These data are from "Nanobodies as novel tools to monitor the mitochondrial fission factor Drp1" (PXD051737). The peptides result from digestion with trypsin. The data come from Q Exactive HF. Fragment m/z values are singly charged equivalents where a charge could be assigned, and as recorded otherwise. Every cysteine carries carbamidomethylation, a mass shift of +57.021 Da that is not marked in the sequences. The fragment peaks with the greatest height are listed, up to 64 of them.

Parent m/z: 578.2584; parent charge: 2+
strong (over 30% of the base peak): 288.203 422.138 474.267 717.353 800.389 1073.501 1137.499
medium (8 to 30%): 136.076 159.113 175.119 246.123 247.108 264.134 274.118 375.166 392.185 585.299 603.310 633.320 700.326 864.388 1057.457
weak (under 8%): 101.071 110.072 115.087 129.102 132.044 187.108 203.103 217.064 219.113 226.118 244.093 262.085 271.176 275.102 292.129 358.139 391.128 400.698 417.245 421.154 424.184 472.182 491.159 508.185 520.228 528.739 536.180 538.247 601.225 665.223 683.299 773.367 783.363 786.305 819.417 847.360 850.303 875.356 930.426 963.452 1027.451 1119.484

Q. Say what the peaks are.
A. 175.119 y1 +R, 288.203 y2 +L, 417.245 y3 +E, 474.267 y4 +G, 603.310 y5 +E, 717.353 y6 +N, 864.388 y7 +M[Oxidation], 1027.451 y8 +Y, 292.129 b2 +QY, 271.176 y2-NH3, 585.299 y5-H2O, 700.326 y6-NH3, 800.389 y7-CH4SO, 847.360 y7-NH3, 424.184 y7-NH3²⁺, 963.452 y8-CH4SO, 274.118 b2-H2O, 275.102 b2-NH3, 375.166 b3-CH4SO, 421.154 b3-H2O, 422.138 b3-NH3, 536.180 b4-NH3, 665.223 b5-NH3, 850.303 b7-H2O, 101.071 a1, 264.134 a2, 244.093 internal NE, 262.085 internal M[Oxidation]N, 391.128 internal M[Oxidation]NE, 136.076 imm Y

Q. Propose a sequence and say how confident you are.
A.
1. QYM[Oxidation]NEGELR (0.99)

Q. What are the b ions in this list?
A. b2.

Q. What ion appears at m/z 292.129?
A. m/z 292.129 is assigned as b2, that is, the first 2 residues (QY), charge 1+.

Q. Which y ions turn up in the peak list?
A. y1, y2, y3, y4, y5, y6, y7 and y8.